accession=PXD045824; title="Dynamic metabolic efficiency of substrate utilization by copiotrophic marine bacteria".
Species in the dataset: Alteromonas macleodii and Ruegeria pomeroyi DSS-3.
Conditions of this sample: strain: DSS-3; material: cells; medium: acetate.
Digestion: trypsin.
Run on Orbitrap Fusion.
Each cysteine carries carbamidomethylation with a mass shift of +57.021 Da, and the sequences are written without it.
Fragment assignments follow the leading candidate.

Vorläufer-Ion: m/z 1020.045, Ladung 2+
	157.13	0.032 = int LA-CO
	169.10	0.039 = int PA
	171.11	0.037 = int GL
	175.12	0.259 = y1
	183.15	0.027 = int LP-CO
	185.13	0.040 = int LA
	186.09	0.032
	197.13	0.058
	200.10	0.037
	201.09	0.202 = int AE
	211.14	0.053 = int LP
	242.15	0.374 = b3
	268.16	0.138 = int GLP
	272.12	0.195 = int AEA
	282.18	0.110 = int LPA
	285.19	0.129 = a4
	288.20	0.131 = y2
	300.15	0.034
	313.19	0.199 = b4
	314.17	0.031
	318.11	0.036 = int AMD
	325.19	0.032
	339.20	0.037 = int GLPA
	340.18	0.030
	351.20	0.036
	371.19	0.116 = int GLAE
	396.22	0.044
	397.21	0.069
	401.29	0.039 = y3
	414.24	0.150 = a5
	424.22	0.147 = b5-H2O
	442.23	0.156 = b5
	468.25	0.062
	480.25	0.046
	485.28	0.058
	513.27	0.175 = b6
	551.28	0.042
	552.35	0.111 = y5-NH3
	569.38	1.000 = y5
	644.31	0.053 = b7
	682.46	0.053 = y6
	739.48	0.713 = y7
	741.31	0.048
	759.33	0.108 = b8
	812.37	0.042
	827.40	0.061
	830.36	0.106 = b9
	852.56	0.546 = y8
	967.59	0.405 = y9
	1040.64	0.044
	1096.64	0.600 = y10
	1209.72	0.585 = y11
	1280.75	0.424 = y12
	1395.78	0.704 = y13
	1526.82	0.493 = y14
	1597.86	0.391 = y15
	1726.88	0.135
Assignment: AGLAEAMDALEDIGLPAIIR (confidence 99%)
Modifications: none
Matched intensity: 91%
Protein: Carbamoyl phosphate synthase large chain (carB, Q5LUX9)
Taxon: Ruegeria pomeroyi
Residues the ladder does not order: A1-L3, P16-A17